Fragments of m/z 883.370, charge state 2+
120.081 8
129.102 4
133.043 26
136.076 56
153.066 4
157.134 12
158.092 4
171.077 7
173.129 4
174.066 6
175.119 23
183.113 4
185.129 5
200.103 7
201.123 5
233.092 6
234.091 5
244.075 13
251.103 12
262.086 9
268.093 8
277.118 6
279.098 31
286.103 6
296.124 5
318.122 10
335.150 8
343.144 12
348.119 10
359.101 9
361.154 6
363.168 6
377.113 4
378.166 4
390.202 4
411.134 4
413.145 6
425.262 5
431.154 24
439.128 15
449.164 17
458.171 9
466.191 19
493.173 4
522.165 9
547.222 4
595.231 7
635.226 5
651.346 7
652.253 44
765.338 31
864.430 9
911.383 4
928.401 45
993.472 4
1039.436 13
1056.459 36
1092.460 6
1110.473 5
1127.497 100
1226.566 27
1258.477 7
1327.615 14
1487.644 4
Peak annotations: y1 = 175.119; y2 = 335.150; y3 = 466.191; y4 = 595.231; y5 = 652.253; y6 = 765.338; y7 = 928.401; y8 = 1056.459; y9 = 1127.497; y10 = 1226.566; y11 = 1327.615; y12 = 1487.644; b2 = 279.098; b3 = 439.128; y1-NH3 = 158.092; y2-NH3 = 318.122; y3-NH3 = 449.164; y5-NH3 = 635.226; y7-NH3 = 911.383; y8-NH3 = 1039.436; y9-NH3 = 1110.473; b4-H2O = 522.165; a2 = 251.103; a3 = 411.134; int TV-CO = 173.129; int TV-H2O = 183.113; int AQ = 200.103; int TV = 201.123; int C(cam)T-CO = 234.091; int C(cam)T-H2O = 244.075; int C(cam)T = 262.086; int C(cam)TV-H2O = 343.144; int DC(cam)T-H2O = 359.101; int C(cam)TV = 361.154; int AQY = 363.168; int DC(cam)T = 377.113; immonium C(cam) = 133.043; immonium Y = 136.076
Candidate sequences:
1. YDC(cam)TVAQYIGEMC(cam)R (near certain)
Modified residues: carbamidomethylation on C3 and carbamidomethylation on C13
Backbone bonds with an ion: 12 of 13

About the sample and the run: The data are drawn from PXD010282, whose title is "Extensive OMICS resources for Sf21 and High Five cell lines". Species in the dataset: Spodoptera frugiperda and Trichoplusia ni. Sample details: strain: Sf21; material: cells; extract: tryptic peptides, high pH reversed-phase prefractionated; method: MaxQuant Andromeda peak list, HCD FTMS. The proteins were cleaved with trypsin. Peaks come from MaxQuant's processed lists, in which most multiply charged fragments are given as 1+.